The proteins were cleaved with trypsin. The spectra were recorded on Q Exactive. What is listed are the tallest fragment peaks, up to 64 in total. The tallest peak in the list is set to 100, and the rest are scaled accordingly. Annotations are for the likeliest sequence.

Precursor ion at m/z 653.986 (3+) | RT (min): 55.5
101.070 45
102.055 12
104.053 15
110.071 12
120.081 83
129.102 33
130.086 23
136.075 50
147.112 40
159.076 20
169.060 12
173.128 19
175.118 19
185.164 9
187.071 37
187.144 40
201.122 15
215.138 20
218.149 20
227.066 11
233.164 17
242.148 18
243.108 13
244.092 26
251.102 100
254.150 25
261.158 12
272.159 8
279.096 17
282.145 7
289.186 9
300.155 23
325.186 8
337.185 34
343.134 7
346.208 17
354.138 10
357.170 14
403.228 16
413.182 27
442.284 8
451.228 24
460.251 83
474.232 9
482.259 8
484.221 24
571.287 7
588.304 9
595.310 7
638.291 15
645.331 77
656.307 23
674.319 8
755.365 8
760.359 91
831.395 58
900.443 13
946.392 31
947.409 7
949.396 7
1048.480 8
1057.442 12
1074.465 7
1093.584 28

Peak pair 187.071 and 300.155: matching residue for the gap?
The gap is 113.084, which matches leucine or isoleucine (L/I), residue mass 113.084.

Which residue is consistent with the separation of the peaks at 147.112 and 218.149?
For a gap of 71.037, the match is alanine (A), with residue mass 71.037.

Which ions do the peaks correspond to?
immonium Q at 101.07, a1 at 102.06, immonium M at 104.05, y1-18 at 129.10, y1-17 at 130.09, y1 at 147.11, a2 at 159.08, b2-18 at 169.06, b2 at 187.07, y2-17 at 201.12, y2 at 218.15, internal LQ at 242.15, internal GQG at 243.11, internal QD at 244.09, a3 at 272.16, b3-18 at 282.15, y3 at 289.19, b3 at 300.16, y4 at 346.21, y5 at 403.23, b4-18 at 413.18, y6 at 460.25, b5-18 at 484.22, y7-17 at 571.29, y7 at 588.30, y8 at 645.33, b7-18 at 656.31, b7 at 674.32, b8-18 at 755.37, y9 at 760.36, y10 at 831.40, y12-17 at 1057.44

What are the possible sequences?
EGLMAATVLQDAN[Deamidated]GQGGGAAK
Posterior probability: 99%

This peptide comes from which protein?
Periplasmic binding protein domain-containing protein (HMPREF9195_00919, A0AA87NRE5, Treponema medium), residues 272 to 292.